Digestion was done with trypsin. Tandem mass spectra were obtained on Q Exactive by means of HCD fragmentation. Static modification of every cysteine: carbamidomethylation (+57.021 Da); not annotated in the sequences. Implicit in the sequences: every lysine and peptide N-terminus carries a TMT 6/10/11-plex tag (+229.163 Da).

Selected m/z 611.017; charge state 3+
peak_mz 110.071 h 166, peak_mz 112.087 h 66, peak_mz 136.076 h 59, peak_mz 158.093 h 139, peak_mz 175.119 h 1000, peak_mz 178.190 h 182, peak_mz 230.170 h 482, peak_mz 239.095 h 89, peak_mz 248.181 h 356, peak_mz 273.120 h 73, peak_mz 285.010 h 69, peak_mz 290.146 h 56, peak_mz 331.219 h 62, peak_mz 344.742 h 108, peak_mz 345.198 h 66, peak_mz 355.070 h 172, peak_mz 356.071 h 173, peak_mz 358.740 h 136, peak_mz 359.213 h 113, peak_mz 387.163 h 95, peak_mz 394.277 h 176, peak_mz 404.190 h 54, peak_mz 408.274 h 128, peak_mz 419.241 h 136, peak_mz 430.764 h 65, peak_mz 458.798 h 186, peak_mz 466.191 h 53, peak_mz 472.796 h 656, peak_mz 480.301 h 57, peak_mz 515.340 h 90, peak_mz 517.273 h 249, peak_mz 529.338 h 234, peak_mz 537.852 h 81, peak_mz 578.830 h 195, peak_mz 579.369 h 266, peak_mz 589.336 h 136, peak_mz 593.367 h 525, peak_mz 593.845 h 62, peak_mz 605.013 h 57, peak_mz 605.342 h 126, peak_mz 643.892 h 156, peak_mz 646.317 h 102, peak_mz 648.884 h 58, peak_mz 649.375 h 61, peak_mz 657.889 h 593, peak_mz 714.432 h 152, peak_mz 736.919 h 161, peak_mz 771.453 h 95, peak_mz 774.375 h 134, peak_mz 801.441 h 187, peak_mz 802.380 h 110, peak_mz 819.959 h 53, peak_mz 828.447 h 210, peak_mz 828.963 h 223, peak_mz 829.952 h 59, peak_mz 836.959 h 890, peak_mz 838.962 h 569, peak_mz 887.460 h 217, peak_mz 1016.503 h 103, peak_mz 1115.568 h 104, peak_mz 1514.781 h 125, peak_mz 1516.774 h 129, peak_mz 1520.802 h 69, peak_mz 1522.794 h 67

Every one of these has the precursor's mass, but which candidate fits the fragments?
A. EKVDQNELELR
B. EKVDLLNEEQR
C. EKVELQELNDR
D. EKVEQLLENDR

C: EKVELQELNDR.

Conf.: 99%
Fragment matches: 175.119: y_1, 290.146: y_2, 404.190: y_3, 517.273: y_4, 646.317: y_5, 774.375: y_6, 887.460: y_7, 1016.503: y_8, 1115.568: y_9, 736.919: y_10++, 359.213: b_1, 358.740: b_2++, 408.274: b_3++, 472.796: b_4++, 529.338: b_5++, 593.367: b_6++, 657.889: b_7++, 714.432: b_8++, 771.453: b_9++, 828.963: b_10++, 158.093: y_1-NH3, 273.120: y_2-NH3, 387.163: y_3-NH3, 648.884: b_7-H2O++, 649.375: b_7-NH3++, 819.959: b_10-H2O++, 331.219: a_1, 605.013: parent-H2O+++, 605.342: parent-NH3+++, 112.087: R-NH3 immonium, 230.170: cleaved tag